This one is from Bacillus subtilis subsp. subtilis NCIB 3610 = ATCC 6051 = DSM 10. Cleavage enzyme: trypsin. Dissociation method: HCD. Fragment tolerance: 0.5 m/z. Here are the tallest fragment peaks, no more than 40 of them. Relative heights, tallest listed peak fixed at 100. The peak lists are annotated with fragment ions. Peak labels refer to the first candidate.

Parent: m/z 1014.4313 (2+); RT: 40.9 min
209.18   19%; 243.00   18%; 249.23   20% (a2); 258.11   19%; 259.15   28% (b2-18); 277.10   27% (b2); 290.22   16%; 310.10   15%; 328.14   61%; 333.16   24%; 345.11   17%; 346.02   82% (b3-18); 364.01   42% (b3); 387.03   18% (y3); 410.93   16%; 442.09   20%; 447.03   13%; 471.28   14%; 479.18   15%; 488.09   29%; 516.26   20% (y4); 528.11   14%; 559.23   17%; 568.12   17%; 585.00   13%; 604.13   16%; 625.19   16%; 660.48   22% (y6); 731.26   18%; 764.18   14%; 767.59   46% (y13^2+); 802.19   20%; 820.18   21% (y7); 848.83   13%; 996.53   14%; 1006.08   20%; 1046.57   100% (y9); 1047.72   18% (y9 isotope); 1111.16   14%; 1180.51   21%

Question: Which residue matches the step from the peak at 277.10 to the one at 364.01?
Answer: Delta = 86.91; match: serine (S) (residue mass 87.03).

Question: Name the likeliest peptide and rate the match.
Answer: EFSMPTEC(cam)PEC(cam)GSELVR, 99%

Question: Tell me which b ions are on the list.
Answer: b2 and b3.